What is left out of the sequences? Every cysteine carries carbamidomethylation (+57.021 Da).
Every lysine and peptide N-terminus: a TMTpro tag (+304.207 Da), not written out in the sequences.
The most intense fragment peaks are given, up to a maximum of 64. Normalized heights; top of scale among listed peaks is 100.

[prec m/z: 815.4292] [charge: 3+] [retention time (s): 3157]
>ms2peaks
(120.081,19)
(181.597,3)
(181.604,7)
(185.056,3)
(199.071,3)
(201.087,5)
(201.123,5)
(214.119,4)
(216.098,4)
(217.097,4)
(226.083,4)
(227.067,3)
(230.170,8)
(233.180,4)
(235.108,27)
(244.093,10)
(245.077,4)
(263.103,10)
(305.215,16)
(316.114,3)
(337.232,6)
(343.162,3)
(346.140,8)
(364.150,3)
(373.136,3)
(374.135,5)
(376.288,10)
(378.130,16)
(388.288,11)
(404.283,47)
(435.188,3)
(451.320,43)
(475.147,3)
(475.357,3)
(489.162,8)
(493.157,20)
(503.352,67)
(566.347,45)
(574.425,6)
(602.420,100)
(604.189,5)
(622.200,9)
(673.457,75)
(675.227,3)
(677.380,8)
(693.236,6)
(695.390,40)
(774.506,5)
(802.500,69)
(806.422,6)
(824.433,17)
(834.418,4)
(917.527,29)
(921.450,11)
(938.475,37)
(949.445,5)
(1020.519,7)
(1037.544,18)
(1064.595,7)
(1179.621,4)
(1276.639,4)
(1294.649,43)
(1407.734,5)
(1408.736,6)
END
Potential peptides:
- VVVAEN(deam)FDDIVNEEDK | 0.99
Modified residues: deamidation on N6
Explained intensity: 88%
Bonds covered: 15 of 15
Protein: Protein disulfide-isomerase A3 (Pdia3, P27773)
Measured neutral mass: 2443.266 Da
Annotation: b3 (602.420), b4 (673.457), b5 (802.500), b2 (503.352), b1 (404.283), y2 (566.347), y1 (451.320), b9 (1294.649), y3 (695.390), y5 (938.475), b6 (917.527), internal N(deam)F-CO (235.108), internal N(deam)FDD (493.157), imm. F (120.081), y6 (1037.544), y4 (824.433), whole tag (305.215), internal N(deam)FD (378.130), y5-NH3 (921.450), internal NE (244.093), internal N(deam)F (263.103), a1 (376.288), y3-H2O (677.380), b7 (1064.595), y6-NH3 (1020.519), y4-H2O (806.422), b10 isotope (1408.736), a3 (574.425), internal AE (201.087), a5 (774.506), b10 (1407.734), internal VN (214.119), internal EN(deam) (245.077), internal NE-CO (216.098), b8 (1179.621), b9-H2O (1276.639), internal NE-H2O (226.083), internal NEE (373.136), internal AEN(deam) (316.114), internal VNE (343.162), internal EN(deam)-H2O (227.067), a2 (475.357)

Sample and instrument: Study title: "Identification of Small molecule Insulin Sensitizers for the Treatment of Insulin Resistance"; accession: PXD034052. The sample derives from Mus musculus. Proteins were cut into peptides with trypsin. These are HCD spectra acquired on Orbitrap Eclipse.